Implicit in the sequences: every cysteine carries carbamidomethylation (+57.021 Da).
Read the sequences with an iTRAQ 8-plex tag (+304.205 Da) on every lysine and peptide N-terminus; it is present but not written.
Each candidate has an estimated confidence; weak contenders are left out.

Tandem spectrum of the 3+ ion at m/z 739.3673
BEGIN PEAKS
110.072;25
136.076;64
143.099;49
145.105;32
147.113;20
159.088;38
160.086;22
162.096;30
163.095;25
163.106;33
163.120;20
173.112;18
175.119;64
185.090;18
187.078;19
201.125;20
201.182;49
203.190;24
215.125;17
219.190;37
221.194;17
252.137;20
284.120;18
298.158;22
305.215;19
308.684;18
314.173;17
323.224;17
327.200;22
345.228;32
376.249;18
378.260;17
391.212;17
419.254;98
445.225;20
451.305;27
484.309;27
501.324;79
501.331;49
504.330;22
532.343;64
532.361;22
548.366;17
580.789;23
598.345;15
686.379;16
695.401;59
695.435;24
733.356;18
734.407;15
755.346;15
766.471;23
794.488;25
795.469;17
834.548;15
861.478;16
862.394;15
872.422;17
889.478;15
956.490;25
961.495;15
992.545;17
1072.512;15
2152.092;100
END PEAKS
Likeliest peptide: NLYVM(+15.99)DAAEGESN(+0.98)GLRR
Chance of being right: 95%
Lower-ranked matches: none
PTMs: oxidation on M5 and deamidation on N13; Elemental formula: C85[13C]7H150N27[15N]O33S; Monoisotopic mass: 2215.0846 Da; Share of listed intensity explained: 31%; Cleavages seen: 8 of 16; Order not fixed by the main ion series: V4-D6, A7-E9, G10-S12, G14-R16
Fragment ions: [(175.12, "y1"), (501.32, "y4"), (308.68, "y5++"), (445.23, "y8++"), (580.79, "y11++"), (419.25, "b1"), (532.34, "b2"), (695.40, "b3"), (872.42, "y8-NH3"), (1072.51, "y10-NH3"), (733.36, "precursor-H2O+++"), (136.08, "Imm-Y"), (305.22, "cleaved tag")]

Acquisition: Taxonomy: Arachis hypogaea. Sample details: run type: fraction series; material: shell; extract: high-pH reversed-phase peptide fraction; itraq channels: mixed treatment conditions. The peptides result from digestion with trypsin. The experiment used TripleTOF 5600 as its mass spectrometer.